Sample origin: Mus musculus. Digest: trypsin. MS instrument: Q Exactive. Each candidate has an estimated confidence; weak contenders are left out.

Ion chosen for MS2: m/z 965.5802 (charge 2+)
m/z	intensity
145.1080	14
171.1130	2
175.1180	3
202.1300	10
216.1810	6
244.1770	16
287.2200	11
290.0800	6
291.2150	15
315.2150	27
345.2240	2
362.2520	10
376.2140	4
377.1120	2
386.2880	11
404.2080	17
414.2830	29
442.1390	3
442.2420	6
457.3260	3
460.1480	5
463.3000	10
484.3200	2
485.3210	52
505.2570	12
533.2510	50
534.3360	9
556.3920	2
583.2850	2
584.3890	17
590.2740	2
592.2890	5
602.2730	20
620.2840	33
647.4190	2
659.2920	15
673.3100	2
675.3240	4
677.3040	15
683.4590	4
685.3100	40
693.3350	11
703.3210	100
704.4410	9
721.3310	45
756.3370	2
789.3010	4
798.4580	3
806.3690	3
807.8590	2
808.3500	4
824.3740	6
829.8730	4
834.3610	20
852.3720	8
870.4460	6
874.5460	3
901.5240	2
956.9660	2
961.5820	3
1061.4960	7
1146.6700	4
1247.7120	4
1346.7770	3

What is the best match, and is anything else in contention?
(itraq4)-GLVAVVTGGASGLGLATAK(itraq4)
Reliability: confident, 99%

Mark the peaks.
ion	m/z
y1	291.22
y2	362.25
y3	463.30
y4	534.34
y5	647.42
y6	704.44
y8	874.55
y9	961.58
y12	1146.67
y13	1247.71
y14	1346.78
b1	202.13
b2	315.22
b3	414.28
b4	485.32
b5	584.39
b6	683.46
y2-NH3	345.22
a2	287.22
a3	386.29
a4	457.33
a5	556.39
intact tag	145.11